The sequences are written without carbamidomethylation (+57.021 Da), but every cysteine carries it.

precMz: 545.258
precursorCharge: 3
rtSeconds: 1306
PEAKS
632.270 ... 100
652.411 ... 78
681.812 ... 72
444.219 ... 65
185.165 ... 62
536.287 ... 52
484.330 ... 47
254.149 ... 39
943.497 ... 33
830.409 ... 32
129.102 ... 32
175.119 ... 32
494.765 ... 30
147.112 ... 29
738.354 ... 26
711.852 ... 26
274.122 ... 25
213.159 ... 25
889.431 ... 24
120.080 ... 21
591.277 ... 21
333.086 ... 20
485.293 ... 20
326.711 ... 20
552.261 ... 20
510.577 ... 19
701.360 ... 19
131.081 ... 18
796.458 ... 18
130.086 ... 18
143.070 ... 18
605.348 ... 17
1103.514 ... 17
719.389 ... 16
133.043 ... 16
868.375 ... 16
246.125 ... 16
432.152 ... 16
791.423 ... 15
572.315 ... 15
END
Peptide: GTIVCCLEEKPGDR (confidence 99%)
Modifications: only the fixed ones; Matched intensity: 50%; Cleavages seen: 9 of 13; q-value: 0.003; Taxon: Homo sapiens; Peptide ends: one end was not made by the enzyme
Assigned peaks: 632.270 -> y10 2+, 681.812 -> y11 2+, 444.219 -> y4, 185.165 -> internal-IV-CO, 254.149 -> b3-H2O, 830.409 -> y7, 175.119 -> y1, 738.354 -> y12 2+, 274.122 -> internal-CL, 213.159 -> internal-IV, 552.261 -> y9 2+, 701.360 -> y6, 131.081 -> a2, 1103.514 -> y9, 133.043 -> C(cam) immonium, 246.125 -> internal-CL-CO, 572.315 -> y5

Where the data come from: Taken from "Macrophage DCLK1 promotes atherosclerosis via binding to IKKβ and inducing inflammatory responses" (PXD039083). Sample organism: Homo sapiens. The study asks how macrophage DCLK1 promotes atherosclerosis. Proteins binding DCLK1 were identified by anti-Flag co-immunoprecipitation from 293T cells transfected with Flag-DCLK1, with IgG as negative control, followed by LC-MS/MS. Conditions of this sample: strain: HEK293T; material: cell lysate immunoprecipitate; genotype: Flag-DCLK1 overexpression; extract: co-immunoprecipitation. Enzyme used for proteolysis: trypsin. Instrument and fragmentation method: Q Exactive Plus, HCD.